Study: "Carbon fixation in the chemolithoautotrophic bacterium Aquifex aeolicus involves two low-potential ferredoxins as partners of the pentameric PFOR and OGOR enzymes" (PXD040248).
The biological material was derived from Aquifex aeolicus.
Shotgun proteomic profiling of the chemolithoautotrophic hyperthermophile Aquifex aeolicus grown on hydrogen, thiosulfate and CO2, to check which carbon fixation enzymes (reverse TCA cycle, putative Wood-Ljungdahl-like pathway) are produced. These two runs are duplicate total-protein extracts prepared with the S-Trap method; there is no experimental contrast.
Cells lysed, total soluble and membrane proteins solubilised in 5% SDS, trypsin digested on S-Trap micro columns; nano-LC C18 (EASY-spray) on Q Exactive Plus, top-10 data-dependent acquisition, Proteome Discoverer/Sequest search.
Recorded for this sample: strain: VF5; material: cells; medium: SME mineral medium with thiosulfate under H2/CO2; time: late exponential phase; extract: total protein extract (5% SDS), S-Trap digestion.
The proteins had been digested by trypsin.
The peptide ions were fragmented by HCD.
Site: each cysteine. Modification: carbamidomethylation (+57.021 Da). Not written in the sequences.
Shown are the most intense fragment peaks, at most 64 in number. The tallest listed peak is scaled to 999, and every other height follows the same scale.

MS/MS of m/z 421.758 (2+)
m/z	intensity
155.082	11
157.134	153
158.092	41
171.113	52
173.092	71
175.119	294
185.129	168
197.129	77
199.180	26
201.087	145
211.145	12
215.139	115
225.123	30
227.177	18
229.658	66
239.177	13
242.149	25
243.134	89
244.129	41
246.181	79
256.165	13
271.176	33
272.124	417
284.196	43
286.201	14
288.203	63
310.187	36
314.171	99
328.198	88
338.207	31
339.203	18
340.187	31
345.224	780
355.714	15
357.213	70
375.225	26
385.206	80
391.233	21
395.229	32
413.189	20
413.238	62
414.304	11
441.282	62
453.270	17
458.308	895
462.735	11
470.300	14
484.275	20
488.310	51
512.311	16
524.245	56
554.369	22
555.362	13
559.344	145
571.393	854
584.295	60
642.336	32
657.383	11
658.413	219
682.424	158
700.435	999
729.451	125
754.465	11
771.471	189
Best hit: AAELLGIR, probability 99%
Chemical formula: C37H67N11O11
Share of listed intensity explained: 79%
Backbone bonds with an ion: 7 of 7
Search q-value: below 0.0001
Protein: sulfiredoxin (aq_324, O66661)
Protein positions: 74-81
Organism: Aquifex aeolicus
Residues the ladder does not order: none
Peak labels: 700.435 y6+; 458.308 y4+; 571.393 y5+; 345.224 y3+; 272.124 b3+; 175.119 y1+; 771.471 y7+; 682.424 y6-H2O+; 201.087 internal AE; 215.139 internal EL-CO; 314.171 internal AEL; 243.134 internal EL; 328.198 y3-NH3+; 385.206 b4+; 173.092 internal AE-CO; 357.213 a4+; 229.658 y4++; 288.203 y2+; 413.238 internal ELLG; 441.282 y4-NH3+; 171.113 internal LG; 284.196 internal LLG; 244.129 a3+; 158.092 y1-NH3+; 271.176 y2-NH3+; 225.123 internal EL-H2O; 199.180 internal LL-CO; 554.369 y5-NH3+; 227.177 internal LL; 286.201 y5++